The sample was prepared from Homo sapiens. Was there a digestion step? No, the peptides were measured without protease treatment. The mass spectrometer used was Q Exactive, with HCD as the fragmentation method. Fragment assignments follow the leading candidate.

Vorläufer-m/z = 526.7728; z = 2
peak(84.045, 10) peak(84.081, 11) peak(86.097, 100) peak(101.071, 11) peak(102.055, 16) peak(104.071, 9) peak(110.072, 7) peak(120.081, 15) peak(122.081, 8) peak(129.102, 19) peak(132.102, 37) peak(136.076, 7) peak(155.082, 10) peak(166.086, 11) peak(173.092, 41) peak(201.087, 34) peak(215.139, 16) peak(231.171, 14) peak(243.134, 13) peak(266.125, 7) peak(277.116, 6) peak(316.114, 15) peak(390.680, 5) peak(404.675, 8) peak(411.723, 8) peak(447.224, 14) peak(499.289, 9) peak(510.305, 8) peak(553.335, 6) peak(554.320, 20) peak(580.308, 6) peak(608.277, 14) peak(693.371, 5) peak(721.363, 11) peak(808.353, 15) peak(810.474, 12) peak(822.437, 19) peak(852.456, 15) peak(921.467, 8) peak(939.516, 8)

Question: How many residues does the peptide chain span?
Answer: The peptide has 9 residues.

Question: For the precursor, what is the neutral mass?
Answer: It comes to 1051.531 Da, via (m/z − 1.00728) × 2.

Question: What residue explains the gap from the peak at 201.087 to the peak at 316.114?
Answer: The separation is 115.027, consistent with aspartate (D) at residue mass 115.027.

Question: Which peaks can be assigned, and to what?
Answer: 84.045 is imm(E-18), 86.097 is imm(L/I), 101.071 is imm(Q), 102.055 is imm(E), 110.072 is imm(H), 132.102 is y1, 173.092 is a2, 201.087 is b2, 266.125 is int. QH, 316.114 is b3, 510.305 is y4, 808.353 is b7, 852.456 is y7

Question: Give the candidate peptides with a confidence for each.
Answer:
1. AEDVQHQIL - high, 99%

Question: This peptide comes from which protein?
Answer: Hyaluronan mediated motility receptor (HMMR, O75330), residues 491 to 499.

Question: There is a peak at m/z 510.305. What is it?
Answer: That's y4 at m/z 510.305, in other words the last 4 residues (HQIL), charge 1+.